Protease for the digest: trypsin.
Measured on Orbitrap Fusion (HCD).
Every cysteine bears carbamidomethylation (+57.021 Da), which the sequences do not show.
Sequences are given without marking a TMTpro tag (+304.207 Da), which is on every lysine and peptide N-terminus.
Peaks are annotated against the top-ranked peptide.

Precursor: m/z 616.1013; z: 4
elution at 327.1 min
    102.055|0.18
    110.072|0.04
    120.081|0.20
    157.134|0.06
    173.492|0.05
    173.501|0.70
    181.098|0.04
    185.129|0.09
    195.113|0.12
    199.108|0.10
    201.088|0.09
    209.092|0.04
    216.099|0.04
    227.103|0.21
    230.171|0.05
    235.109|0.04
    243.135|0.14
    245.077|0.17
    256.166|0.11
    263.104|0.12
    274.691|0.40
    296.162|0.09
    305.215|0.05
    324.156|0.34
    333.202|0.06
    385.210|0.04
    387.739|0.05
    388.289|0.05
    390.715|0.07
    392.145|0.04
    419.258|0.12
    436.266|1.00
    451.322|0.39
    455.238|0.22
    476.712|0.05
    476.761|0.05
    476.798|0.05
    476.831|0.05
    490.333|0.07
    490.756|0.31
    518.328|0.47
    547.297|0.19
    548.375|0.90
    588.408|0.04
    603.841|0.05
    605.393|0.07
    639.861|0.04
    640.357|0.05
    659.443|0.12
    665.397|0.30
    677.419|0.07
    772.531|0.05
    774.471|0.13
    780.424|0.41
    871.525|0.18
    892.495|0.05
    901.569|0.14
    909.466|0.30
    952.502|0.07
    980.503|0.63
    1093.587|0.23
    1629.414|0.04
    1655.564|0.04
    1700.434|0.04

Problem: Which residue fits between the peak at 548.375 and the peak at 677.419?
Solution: The gap equals 129.044 and corresponds to glutamate (E), which has a residue mass of 129.043.

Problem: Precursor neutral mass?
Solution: Mass (neutral) 2460.376 Da, computed as (m/z − 1.00728) × 4.

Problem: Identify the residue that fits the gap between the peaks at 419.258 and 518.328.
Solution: Spacing 99.070 -> valine (V), residue mass 99.068.

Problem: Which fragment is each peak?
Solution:
| m/z | ion |
|---|---|
| 451.322 | y1 +K |
| 548.375 | y2 +P |
| 274.691 | y2^2 |
| 677.419 | y3 +E |
| 774.471 | y4 +P |
| 387.739 | y4^2 |
| 871.525 | y5 +P |
| 436.266 | y5^2 |
| 419.258 | b1 +N |
| 518.328 | b2 +V |
| 665.397 | b3 +F |
| 780.424 | b4 +D |
| 909.466 | b5 +E |
| 980.503 | b6 +A |
| 1093.587 | b7 +I |
| 490.333 | a2 |
| 157.134 | internal AI-CO |
| 185.129 | internal AI |
| 195.113 | internal PP |
| 199.108 | internal EP-CO |
| 201.088 | internal EA |
| 209.092 | internal EP-H2O |
| 227.103 | internal EP |
| 235.109 | internal FD-CO |
| 243.135 | internal LE |
| 245.077 | internal DE |
| 256.166 | internal LAA |
| 263.104 | internal FD |
| 324.156 | internal EPP |
| 385.210 | internal AALE |
| 392.145 | internal FDE |
| 102.055 | imm E |
| 120.081 | imm F |
| 305.215 | tag ion |

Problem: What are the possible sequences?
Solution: NVFDEAILAALEPPEPK, probability 99%

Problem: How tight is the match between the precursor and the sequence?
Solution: The expected m/z is 616.1013, making the error 0.0 ppm.

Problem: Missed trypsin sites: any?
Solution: Zero.